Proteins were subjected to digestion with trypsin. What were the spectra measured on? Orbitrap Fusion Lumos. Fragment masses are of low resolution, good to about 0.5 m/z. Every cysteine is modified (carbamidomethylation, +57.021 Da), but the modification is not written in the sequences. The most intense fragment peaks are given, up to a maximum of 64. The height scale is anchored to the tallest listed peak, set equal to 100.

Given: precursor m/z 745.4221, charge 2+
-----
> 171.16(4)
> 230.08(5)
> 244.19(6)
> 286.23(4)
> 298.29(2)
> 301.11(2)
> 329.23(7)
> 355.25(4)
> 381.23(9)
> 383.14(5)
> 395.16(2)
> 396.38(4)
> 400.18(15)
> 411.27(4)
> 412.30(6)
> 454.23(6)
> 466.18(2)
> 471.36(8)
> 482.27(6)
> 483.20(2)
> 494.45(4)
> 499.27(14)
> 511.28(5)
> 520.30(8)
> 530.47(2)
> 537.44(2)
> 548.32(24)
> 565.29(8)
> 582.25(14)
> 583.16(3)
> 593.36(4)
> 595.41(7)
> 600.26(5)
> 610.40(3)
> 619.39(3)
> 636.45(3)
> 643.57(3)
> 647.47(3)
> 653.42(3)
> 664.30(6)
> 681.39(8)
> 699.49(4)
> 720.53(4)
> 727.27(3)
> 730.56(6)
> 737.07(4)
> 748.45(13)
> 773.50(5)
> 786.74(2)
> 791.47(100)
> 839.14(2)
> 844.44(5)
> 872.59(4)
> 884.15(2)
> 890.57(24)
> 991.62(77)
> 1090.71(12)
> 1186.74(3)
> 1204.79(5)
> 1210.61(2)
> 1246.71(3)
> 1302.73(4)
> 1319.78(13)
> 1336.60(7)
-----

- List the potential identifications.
  AVDNVTVPVTLHPK
Reliability: 0.99

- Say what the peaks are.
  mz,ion
791.47,y7
991.62,y9
890.57,y8
400.18,b4
582.25,b6-H2O
499.27,b5
1319.78,y12
1090.71,y10
381.23,y3
681.39,b7-H2O
471.36,a5
595.41,y5
482.27,b5-NH3
244.19,y2
1204.79,y11
600.26,b6
383.14,b4-NH3
773.50,y7-H2O
494.45,y4
1302.73,y12-NH3
286.23,b3
699.49,b7
872.59,y8-H2O
171.16,b2
396.38,y7^2
583.16,b6-H2O iso1
1186.74,y11-H2O
1246.71,b12
483.20,b5-NH3 iso1

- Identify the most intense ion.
  m/z 791.47: y7, the last 7 residues (PVTLHPK), charge 1+.

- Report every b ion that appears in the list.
  b2, b3, b4, b5, b6, b7 and b12.